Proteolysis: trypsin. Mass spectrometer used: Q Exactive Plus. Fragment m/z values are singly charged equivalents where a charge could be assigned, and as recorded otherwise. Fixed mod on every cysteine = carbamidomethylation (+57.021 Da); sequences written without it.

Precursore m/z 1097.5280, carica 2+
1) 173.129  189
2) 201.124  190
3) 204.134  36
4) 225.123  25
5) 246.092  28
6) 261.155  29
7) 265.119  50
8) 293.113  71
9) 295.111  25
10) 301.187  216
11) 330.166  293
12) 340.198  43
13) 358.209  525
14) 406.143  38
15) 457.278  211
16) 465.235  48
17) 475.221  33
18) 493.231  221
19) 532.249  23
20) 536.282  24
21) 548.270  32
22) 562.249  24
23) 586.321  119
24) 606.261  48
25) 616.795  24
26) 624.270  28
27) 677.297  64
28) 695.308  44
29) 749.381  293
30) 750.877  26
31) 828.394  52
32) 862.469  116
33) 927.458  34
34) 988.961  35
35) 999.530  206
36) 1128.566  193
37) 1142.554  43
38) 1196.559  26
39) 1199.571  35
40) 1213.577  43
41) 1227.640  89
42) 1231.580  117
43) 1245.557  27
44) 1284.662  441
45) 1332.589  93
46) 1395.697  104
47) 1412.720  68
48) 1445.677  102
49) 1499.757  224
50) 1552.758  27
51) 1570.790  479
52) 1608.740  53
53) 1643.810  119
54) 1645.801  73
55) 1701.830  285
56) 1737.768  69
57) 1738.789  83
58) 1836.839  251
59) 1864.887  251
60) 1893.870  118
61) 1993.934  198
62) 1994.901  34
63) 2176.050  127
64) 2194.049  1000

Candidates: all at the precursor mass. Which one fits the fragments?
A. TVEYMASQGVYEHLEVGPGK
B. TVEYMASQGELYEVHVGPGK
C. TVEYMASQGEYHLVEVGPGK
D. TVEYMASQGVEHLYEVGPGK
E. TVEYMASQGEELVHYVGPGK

Option: D; peptide: TVEYMASQGVEHLYEVGPGK. Ion types: b and y; matched: 23 for A, 20 for B, 22 for C, 28 for D and 20 for E.

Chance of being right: 99%
Fragment matches: 204.134 -> y2 +GK, 301.187 -> y3 +P, 358.209 -> y4 +G, 457.278 -> y5 +V, 586.321 -> y6 +E, 749.381 -> y7 +Y, 862.469 -> y8 +L, 999.530 -> y9 +H, 1128.566 -> y10 +E, 1227.640 -> y11 +V, 1284.662 -> y12 +G, 1412.720 -> y13 +Q, 1499.757 -> y14 +S, 1570.790 -> y15 +A, 1701.830 -> y16 +M, 1864.887 -> y17 +Y, 1993.934 -> y18 +E, 201.124 -> b2 +TV, 330.166 -> b3 +E, 493.231 -> b4 +Y, 624.270 -> b5 +M, 695.308 -> b6 +A, 1332.589 -> b12, 1445.677 -> b13 +L, 1608.740 -> b14 +Y, 1737.768 -> b15 +E, 1836.839 -> b16 +V, 1893.870 -> b17 +G, 340.198 -> y4-H2O, 1395.697 -> y13-NH3, 988.961 -> y18-NH3++, 475.221 -> b4-H2O, 606.261 -> b5-H2O, 677.297 -> b6-H2O, 173.129 -> a2, 465.235 -> a4, 2194.049 -> prec, 265.119 -> internal-EY-CO, 293.113 -> internal-EY, 295.111 -> internal-YM